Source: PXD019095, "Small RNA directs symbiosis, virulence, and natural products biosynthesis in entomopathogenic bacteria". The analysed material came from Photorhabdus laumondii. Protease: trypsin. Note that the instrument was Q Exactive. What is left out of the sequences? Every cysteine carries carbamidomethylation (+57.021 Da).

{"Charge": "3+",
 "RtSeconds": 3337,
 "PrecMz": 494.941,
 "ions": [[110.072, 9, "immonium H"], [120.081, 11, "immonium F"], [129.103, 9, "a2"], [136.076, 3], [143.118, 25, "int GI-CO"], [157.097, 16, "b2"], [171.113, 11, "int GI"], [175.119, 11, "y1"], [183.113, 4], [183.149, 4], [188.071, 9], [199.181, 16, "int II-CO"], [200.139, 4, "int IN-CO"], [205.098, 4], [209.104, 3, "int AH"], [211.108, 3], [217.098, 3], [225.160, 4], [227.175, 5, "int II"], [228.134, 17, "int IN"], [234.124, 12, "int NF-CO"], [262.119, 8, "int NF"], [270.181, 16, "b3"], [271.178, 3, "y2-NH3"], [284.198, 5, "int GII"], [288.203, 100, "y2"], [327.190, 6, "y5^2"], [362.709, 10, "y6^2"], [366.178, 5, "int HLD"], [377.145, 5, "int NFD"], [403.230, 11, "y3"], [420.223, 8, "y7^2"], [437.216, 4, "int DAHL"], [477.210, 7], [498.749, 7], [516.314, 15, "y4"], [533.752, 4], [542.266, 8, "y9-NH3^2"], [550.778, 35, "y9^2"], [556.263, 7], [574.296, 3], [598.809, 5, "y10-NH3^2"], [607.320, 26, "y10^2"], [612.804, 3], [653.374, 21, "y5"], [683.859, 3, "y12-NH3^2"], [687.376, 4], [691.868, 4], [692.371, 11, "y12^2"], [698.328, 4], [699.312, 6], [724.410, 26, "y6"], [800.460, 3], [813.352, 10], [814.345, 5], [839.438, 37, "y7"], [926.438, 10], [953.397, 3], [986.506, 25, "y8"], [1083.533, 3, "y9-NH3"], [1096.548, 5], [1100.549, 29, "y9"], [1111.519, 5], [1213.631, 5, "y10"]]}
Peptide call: VGIINFDAHLDLR
Posterior probability: 99%
Mods: none
Molecular formula: C67H107N19O19
Theoretical neutral mass: 1481.7991 Da
Intensity explained: 83%
Cleavages seen: 12 of 12
Observed mass: 1481.801 Da